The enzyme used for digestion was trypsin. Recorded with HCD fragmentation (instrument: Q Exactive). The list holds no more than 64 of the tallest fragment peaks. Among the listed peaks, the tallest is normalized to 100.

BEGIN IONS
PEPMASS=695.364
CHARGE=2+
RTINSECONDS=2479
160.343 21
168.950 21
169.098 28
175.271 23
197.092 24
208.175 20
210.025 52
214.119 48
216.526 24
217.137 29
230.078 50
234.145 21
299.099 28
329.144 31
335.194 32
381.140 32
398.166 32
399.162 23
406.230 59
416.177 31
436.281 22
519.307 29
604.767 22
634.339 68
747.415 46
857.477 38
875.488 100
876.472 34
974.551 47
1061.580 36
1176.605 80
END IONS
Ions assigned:
m/z 234.145: y2
m/z 335.194: y3
m/z 406.230: y4
m/z 519.307: y5
m/z 634.339: y6
m/z 747.415: y7
m/z 875.488: y8
m/z 974.551: y9
m/z 1061.580: y10
m/z 1176.605: y11
m/z 214.119: b2
m/z 329.144: b3
m/z 416.177: b4
m/z 857.477: y8-H2O
m/z 197.092: b2-NH3
m/z 398.166: b4-H2O
m/z 230.078: int. ND
Interpretation: VNDSVQLDIATSK (prob. 99%)
Formula: C58H100N16O23; Share of listed intensity explained: 67%; Bonds covered: 10 of 12; Stretches of unproven order: V1-N2, S12-K13